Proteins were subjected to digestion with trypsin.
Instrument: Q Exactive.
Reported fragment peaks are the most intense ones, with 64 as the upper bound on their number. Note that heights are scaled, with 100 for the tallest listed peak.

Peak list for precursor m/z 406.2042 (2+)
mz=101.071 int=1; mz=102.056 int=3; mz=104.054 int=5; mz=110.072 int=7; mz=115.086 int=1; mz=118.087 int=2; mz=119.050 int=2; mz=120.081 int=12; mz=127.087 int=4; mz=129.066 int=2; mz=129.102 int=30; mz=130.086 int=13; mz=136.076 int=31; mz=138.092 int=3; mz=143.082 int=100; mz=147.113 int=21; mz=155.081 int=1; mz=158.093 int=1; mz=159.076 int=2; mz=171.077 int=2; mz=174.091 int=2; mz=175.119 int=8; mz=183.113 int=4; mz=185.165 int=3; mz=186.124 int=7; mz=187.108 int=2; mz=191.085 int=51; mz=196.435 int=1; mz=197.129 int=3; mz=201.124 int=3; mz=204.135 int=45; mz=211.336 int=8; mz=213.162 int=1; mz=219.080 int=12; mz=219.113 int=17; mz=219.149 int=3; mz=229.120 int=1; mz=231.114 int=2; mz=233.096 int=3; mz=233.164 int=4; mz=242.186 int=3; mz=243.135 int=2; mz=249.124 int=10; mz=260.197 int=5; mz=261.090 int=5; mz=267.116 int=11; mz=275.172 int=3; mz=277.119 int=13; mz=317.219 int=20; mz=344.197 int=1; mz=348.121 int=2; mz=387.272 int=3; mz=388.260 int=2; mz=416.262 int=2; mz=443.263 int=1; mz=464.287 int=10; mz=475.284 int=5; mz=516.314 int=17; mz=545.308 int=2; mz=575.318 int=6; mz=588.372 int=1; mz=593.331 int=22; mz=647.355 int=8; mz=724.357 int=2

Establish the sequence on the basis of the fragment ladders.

Charge 2+ and m/z 406.2042 put the neutral mass of the precursor at 810.394 Da.

y series (read from the C-terminus; start 19.018, water plus a proton):
y1 147.113: +128.095 = K
y2 204.135: +57.022 = G
y3 317.219: +113.084 = L/I
y4 464.287: +147.068 = F
y5 593.331: +129.044 = E
What is left from the last y ion to MH+: 218.07 = a gap that may be A + M(+15.99), or M + S (this step gives no order)

b ladder from the N-terminus, baseline proton = 1.007:
b2 219.080: +218.073 = a gap that may be A + M(+15.99), or M + S (this step gives no order)
b3 348.121: +129.041 = E

Partial sequence: [218.073]EFLGK. L = Leu or Ile.

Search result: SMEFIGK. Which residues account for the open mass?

218.073 = SM (calculated 218.073)
Peptide mass: 810.395 Da (calculated).

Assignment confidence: high, 99%
Ion assignments: 102.056 -> immonium E; 104.054 -> immonium M; 120.081 -> immonium F; 129.102 -> y1-H2O; 130.086 -> y1-NH3; 147.113 -> y1; 186.124 -> y2-H2O; 187.108 -> y2-NH3; 191.085 -> a2; 204.135 -> y2; 219.080 -> b2; 317.219 -> y3; 348.121 -> b3; 464.287 -> y4; 575.318 -> y5-H2O; 593.331 -> y5